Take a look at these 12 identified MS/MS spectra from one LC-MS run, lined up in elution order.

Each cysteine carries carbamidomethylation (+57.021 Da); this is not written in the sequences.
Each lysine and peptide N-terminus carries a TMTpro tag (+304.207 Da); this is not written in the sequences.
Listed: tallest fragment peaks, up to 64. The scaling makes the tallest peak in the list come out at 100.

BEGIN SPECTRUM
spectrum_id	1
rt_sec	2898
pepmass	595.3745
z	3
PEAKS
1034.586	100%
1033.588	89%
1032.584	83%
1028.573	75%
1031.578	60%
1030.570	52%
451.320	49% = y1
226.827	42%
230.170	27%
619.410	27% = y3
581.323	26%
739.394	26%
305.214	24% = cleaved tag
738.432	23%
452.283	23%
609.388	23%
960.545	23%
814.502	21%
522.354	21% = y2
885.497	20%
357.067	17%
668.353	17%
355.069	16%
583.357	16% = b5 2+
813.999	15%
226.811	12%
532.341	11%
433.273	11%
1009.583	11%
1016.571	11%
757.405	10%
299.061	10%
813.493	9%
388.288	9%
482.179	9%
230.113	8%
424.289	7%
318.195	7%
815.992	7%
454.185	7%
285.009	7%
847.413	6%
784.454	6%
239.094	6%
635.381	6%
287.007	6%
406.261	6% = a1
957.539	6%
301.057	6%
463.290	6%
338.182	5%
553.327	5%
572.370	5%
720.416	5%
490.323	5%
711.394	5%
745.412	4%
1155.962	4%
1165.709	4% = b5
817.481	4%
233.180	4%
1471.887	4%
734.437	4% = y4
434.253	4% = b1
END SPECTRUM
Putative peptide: EIAKDPAK
Posterior probability: 0.90
Neutral mass: 1783.102 Da
Order taken from the database: I2-K4

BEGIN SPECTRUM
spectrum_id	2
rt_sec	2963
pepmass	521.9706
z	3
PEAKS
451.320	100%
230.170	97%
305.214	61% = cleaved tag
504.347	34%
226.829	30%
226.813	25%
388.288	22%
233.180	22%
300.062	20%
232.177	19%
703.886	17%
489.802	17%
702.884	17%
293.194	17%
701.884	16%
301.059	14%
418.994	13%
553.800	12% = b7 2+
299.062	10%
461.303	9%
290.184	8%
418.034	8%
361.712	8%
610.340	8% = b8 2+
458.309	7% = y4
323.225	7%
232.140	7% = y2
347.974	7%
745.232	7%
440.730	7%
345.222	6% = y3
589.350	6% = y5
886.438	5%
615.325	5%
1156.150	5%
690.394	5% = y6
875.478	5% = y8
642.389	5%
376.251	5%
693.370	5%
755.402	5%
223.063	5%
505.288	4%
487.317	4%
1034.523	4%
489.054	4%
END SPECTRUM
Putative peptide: RVEGQTMILGR
Posterior probability: 0.90
Neutral mass: 1562.890 Da
Order taken from the database: R1-E3, G4-Q5, G10-R11

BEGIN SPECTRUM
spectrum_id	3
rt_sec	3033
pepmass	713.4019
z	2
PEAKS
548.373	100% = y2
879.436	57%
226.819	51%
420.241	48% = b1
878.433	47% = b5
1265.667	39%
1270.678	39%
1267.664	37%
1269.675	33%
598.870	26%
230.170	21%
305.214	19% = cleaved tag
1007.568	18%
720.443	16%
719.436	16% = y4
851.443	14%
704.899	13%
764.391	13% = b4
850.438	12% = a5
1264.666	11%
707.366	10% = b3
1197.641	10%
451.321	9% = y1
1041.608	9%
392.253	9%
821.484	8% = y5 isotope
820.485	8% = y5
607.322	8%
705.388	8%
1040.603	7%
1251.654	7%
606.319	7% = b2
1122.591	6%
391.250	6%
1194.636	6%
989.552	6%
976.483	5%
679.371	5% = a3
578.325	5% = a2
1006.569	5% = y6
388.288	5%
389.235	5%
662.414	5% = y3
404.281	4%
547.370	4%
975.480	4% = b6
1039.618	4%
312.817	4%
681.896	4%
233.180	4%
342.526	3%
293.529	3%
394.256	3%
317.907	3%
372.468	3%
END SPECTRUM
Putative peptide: DWTGNPK
Posterior probability: 0.99
Neutral mass: 1424.789 Da
Order taken from the database: none

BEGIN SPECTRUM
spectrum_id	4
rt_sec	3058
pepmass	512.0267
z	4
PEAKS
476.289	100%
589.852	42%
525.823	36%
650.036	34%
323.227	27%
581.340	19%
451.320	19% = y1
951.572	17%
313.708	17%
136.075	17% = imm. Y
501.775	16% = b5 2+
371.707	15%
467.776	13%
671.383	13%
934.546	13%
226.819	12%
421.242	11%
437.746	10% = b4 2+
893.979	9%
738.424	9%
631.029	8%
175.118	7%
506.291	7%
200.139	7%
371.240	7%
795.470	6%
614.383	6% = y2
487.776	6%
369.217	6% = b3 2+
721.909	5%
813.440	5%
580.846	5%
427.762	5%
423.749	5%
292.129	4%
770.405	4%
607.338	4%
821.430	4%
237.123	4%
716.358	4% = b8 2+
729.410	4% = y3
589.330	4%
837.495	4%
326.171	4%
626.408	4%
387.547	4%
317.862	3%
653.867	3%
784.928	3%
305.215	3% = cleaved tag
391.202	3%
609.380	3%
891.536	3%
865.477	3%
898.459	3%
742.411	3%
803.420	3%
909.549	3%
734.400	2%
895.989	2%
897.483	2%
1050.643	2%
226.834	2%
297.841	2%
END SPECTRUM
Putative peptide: RFEHQWQDYK
Posterior probability: 0.90
Neutral mass: 2044.078 Da
Order taken from the database: R1-E3, W6-Q7

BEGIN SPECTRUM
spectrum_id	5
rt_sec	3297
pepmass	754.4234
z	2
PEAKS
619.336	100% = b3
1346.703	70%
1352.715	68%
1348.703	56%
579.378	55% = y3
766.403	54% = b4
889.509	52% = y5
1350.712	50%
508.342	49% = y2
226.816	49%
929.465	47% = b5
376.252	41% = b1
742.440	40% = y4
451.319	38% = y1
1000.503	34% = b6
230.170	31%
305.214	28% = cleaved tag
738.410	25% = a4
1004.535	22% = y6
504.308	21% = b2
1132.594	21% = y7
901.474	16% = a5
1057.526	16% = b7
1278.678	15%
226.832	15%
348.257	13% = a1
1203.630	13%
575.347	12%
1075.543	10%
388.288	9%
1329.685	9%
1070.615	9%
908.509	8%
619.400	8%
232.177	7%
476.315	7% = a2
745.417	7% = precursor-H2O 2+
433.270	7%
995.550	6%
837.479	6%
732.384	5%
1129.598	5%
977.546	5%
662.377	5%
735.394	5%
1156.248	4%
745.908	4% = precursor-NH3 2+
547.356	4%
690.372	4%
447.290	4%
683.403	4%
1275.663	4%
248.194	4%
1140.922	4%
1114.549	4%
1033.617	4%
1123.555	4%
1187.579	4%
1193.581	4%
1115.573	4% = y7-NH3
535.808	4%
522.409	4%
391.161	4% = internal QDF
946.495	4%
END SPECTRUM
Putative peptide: AQDFYAGK
Posterior probability: 0.99
Neutral mass: 1506.832 Da
Order taken from the database: none

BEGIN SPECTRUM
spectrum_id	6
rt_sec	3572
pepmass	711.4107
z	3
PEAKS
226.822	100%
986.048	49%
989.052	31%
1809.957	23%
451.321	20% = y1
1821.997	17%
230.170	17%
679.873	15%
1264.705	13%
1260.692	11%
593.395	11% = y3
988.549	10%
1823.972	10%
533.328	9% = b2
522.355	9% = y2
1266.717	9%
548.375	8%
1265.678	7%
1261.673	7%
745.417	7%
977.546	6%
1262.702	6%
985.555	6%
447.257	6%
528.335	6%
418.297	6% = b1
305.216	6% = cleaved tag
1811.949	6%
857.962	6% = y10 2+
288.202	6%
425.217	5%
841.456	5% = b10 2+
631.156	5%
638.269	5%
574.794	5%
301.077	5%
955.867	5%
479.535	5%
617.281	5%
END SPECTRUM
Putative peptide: IDSGWEKDAAK
Posterior probability: 0.90
Neutral mass: 2131.210 Da
Order taken from the database: S3-D8

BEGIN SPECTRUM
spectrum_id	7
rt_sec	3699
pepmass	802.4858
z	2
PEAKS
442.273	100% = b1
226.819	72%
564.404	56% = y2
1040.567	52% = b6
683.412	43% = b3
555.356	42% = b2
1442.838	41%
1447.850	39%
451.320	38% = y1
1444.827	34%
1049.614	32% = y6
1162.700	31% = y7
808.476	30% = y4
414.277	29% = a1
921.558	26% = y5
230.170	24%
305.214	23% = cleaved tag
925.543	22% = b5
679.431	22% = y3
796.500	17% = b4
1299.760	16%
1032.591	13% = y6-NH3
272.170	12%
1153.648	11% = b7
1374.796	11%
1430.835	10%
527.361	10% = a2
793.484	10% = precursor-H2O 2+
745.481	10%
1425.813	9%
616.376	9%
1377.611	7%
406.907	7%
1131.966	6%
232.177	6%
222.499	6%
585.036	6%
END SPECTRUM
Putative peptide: HIQLEDLK
Posterior probability: 0.99
Neutral mass: 1602.957 Da
Order taken from the database: none

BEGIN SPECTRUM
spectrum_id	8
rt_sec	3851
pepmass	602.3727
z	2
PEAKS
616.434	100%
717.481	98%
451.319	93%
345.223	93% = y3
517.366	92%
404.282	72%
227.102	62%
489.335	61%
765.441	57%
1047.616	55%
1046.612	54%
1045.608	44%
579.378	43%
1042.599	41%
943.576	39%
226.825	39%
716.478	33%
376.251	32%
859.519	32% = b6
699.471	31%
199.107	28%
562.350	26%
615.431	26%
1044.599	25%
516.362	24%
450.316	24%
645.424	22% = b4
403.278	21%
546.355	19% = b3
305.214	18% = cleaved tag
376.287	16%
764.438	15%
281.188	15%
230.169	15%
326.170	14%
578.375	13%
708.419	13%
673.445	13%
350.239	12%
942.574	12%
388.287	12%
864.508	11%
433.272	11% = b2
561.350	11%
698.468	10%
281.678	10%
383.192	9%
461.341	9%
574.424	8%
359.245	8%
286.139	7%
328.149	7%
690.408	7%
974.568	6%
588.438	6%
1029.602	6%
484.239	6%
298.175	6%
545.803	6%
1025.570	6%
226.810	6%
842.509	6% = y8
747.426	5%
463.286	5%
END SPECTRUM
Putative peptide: GAIVVDLGR
Posterior probability: 0.90
Neutral mass: 1202.731 Da
Order taken from the database: V5-D6, L7-R9
Probable second peptide in the scan: VIVTPEVGEQK, 3+, precursor 603.03. Ions: y1 451.319, b2 517.366, y2 579.378, b3 616.434, y3 708.419, b4 717.481, y4 765.441, y5 864.508, b6 943.576

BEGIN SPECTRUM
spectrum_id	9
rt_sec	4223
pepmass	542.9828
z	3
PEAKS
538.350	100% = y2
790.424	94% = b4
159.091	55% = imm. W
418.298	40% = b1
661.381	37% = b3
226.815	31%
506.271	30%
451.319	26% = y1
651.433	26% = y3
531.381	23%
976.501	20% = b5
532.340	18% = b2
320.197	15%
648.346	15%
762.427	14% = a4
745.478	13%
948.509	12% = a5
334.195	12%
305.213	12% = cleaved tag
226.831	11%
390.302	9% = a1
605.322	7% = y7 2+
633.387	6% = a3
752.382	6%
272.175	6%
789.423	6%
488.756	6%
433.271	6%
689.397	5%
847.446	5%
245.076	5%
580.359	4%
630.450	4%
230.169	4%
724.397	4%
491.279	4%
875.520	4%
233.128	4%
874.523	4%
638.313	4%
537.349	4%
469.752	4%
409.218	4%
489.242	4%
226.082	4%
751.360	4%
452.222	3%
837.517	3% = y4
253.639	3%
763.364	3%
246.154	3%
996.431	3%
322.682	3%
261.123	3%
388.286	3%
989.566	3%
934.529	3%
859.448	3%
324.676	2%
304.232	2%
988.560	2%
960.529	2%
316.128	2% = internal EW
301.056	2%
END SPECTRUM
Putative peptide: LNEEWISK
Posterior probability: 0.99
Neutral mass: 1625.927 Da
Order taken from the database: none
Probable second peptide in the scan: ILVDENMPYAR, 3+, precursor 542.30. Ions: y2 246.154, y3 409.218, y4 506.271, b2 531.381, b3 630.450, b4 745.478, b5 874.523, b6 988.560

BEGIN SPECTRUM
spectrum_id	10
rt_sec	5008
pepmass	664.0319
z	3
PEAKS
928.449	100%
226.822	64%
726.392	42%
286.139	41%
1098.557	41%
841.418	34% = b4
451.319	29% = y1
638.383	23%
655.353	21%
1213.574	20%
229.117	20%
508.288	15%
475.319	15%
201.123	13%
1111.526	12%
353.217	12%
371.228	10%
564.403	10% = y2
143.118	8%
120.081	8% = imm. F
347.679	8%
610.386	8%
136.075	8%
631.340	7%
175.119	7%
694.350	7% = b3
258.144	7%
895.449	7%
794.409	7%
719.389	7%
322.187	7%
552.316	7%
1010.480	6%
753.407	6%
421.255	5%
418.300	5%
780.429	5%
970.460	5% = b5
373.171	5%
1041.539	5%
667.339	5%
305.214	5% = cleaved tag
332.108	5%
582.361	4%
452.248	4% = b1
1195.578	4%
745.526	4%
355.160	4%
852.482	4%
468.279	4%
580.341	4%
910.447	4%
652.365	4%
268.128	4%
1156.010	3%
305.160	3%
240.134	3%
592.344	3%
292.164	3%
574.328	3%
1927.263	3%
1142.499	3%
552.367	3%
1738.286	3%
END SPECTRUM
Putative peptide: M[Oxidation]NQFEIDDLLK
Posterior probability: 0.90
Neutral mass: 1989.074 Da
Order taken from the database: N2-Q3, I6-L9

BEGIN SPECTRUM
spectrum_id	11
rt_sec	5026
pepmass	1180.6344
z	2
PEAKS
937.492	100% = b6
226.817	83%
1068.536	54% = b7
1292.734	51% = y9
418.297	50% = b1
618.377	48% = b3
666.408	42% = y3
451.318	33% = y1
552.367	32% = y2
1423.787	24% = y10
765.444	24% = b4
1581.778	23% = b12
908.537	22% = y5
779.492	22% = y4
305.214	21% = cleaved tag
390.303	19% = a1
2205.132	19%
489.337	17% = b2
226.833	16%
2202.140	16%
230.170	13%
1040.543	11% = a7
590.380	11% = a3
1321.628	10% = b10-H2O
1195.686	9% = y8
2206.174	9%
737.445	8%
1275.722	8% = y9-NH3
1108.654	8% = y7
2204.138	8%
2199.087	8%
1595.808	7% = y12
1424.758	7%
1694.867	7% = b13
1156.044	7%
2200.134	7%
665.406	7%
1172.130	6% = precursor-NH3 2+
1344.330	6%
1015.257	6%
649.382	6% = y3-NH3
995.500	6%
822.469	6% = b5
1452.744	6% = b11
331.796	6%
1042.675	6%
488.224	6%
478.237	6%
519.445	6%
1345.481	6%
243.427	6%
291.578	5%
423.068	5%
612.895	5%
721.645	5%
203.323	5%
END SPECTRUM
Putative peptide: LAEFGDMPSSLEINTK
Posterior probability: 0.99
Neutral mass: 2359.254 Da
Order taken from the database: S10-L11

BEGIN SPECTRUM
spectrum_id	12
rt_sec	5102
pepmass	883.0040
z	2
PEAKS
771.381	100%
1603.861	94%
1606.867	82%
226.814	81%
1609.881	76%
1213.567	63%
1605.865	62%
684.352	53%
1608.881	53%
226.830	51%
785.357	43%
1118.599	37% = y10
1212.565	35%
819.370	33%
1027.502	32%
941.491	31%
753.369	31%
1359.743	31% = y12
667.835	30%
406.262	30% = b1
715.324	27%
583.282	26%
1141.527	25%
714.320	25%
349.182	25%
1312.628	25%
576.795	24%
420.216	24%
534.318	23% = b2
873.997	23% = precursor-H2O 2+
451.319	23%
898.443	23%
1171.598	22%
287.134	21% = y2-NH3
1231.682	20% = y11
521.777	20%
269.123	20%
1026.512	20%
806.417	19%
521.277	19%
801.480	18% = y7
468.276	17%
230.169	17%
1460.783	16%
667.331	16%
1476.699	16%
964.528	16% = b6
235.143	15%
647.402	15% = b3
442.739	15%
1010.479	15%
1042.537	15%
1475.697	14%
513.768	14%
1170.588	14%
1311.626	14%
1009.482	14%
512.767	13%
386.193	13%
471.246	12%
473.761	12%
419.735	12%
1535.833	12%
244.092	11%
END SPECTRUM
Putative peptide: TQLSTEVTALLER
Posterior probability: 0.90
Neutral mass: 1763.993 Da
Order taken from the database: S4-E6, V7-R13
Probable second peptide in the scan: YTDSIGTQYVADQLAMYASSR, 3+, precursor 882.10. Ions: y3 349.182, y4 420.216, y5 583.282, b3 684.352, y6 714.320, b4 771.381, y7 785.357, y8 898.443, b6 941.491, b7 1042.537, y10 1141.527, b8 1170.588, y11 1212.565, y12 1311.626

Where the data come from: This sample is of Bdellovibrio bacteriovorus HD100 origin. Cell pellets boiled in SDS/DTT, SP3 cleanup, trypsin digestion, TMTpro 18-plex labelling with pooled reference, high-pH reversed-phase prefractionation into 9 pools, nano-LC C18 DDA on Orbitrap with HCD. Experimental condition: strain: HD100 and K-12 MG1655; material: cell pellet; genotype: wild type; medium: Ca/HEPES buffer. The sample was digested using trypsin. Source instrument: Orbitrap Fusion Lumos.